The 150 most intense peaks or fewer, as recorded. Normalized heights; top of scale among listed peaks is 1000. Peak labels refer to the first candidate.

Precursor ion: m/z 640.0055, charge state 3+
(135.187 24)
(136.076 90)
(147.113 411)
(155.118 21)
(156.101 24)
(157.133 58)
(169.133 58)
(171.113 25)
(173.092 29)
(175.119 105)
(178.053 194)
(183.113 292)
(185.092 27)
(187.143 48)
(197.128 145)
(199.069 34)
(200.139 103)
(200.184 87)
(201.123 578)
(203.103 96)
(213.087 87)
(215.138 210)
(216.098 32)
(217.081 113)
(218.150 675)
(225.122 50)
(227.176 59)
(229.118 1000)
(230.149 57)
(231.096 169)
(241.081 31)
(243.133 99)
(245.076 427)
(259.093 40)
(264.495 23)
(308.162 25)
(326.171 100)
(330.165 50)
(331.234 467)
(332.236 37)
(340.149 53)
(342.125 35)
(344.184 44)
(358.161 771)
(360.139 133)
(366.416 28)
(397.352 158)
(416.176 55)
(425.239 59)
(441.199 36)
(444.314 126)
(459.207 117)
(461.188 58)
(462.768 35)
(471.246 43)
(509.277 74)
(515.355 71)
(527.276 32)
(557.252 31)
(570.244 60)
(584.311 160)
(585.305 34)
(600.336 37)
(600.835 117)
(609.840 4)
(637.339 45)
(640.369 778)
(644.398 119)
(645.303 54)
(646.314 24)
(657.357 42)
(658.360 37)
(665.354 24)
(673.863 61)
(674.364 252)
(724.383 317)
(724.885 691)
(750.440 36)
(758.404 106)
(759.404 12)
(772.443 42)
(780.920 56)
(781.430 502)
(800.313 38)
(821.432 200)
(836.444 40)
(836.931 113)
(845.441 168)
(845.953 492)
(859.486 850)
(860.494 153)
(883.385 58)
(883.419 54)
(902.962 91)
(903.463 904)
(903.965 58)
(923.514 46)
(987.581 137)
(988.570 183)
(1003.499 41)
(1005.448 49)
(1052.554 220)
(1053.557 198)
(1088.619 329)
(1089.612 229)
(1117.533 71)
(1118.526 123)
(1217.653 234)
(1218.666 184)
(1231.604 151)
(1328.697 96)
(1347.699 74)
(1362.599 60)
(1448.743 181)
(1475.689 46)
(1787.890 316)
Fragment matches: 147.113 = y1, 187.143 = internal LT-CO, 197.128 = internal LT-H2O, 200.139 = y2-H2O, 201.123 = a2, 203.103 = internal TE-CO, 213.087 = internal TE-H2O, 215.138 = internal LT, 216.098 = internal SQ, 217.081 = internal DE-CO, 218.150 = y2, 225.122 = internal EL-H2O, 227.176 = internal II, 229.118 = b2, 230.149 = internal TK, 231.096 = internal TE, 241.081 = internal EE-H2O, 243.133 = internal EL, 245.076 = internal DE, 259.093 = internal EE, 326.171 = internal ELT-H2O, 330.165 = a3, 331.234 = y3, 332.236 = y3 isotope, 340.149 = b3-H2O, 344.184 = internal ELT, 358.161 = b3, 360.139 = internal TEE, 416.176 = internal SQEA, 444.314 = y4, 459.207 = internal DELT, 461.188 = internal TEET, 471.246 = b4, 515.355 = y5, 600.336 = y11-H2O(2+), 600.835 = y11-NH3(2+), 644.398 = y6, 665.354 = y12-NH3(2+), 673.863 = y12(2+), 724.383 = y13(2+), 772.443 = y7, 780.920 = y14(2+), 836.444 = y15-H2O(2+), 836.931 = y15-NH3(2+), 845.441 = y15(2+), 859.486 = y8, 860.494 = y8 isotope, 902.962 = y16(2+), 987.581 = y9, 1088.619 = y10, 1089.612 = y10 isotope, 1217.653 = y11, 1218.666 = y11 isotope, 1328.697 = y12-H2O, 1787.890 = y16-NH3
Suggested sequence: IDELTEETKSQEAIIAK - firm
Mods: none
Formula: C82H140N20O32
Calculated mass: 1916.9943 Da
Mass error: +0.2 ppm
Matched intensity: 57%
Cleavages seen: 16 of 16
Protein: Uncharacterized protein (SMACR_03465, A0A8S8ZXP4)
Species: Sordaria macrospora
Residues the ladder does not order: none

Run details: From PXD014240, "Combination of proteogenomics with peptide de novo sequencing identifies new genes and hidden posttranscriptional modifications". The specimen is from Sordaria macrospora. Sample conditions: strain: R19027 (wild type); genotype: wild type; genome: PRJNA391581; material: mycelium; time: 7 days; medium: BMM liquid medium; method: trypsin digestion, pH 8. Protease for the digest: trypsin.